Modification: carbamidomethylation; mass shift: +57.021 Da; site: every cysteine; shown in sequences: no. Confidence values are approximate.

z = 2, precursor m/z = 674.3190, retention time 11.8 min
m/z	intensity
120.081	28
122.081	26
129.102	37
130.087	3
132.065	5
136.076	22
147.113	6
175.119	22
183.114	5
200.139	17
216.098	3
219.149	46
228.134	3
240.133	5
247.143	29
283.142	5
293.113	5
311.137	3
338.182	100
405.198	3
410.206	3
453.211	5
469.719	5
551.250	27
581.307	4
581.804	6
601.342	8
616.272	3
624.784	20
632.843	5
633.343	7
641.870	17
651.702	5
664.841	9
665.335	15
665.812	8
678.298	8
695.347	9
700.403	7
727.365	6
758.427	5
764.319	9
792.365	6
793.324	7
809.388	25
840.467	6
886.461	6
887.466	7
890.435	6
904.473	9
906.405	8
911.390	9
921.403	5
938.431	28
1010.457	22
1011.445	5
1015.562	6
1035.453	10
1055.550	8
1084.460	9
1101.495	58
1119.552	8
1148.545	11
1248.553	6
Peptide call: VFYENNKDYR
Est. probability: 0.99
Could also be: nothing close
PTMs: none; Formula: C61H86N16O19; Calculated mass: 1346.6255 Da; Mass error: -1.5 ppm; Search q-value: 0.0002
Marked peaks: 120.081 imm(F); 136.076 imm(Y); 175.119 y1; 219.149 a2; 247.143 b2; 283.142 FY-CO internal; 293.113 YE internal; 311.137 FY internal; 338.182 y2; 405.198 y6(2+); 410.206 b3; 453.211 y3; 469.719 y7(2+); 551.250 y8(2+); 581.307 y4; 616.272 y9-NH3(2+); 624.784 y9(2+); 695.347 y5; 792.365 y6-NH3; 809.388 y6; 921.403 y7-NH3; 938.431 y7; 1010.457 b8; 1084.460 y8-NH3; 1101.495 y8; 1248.553 y9

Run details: Enzyme: trypsin. Ion dissociation was performed by HCD.